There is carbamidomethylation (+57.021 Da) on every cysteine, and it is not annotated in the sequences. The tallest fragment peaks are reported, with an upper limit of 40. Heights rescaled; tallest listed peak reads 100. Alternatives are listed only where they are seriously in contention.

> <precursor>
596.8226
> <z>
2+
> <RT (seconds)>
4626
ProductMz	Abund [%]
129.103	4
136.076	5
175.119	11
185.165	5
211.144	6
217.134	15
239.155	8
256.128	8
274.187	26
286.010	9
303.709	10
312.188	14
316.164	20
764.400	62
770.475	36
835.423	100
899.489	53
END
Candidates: {"IPFAFLDDVR": 0.99}
Mods: none | Formula: C57H85N13O15 | Theoretical neutral mass: 1191.6288 Da | Precursor error: +1.5 ppm | Backbone bonds with an ion: 5 of 9 | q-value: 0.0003 | Measured neutral mass: 1191.631 Da
Annotation: 835.42 [y7]; 764.40 [y6]; 274.19 [y2]; 316.16 [int. PFA]; 175.12 [y1]; 211.14 [b2]

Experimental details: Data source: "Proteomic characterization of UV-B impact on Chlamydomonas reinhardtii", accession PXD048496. Taxonomy: Chlamydomonas reinhardtii. The sample: material: cells, membrane-enriched pellet; treatment: control (UV-B blocked); time: 16 h; medium: High Salt Medium. The protease used was trypsin. Note that the instrument was Q Exactive HF.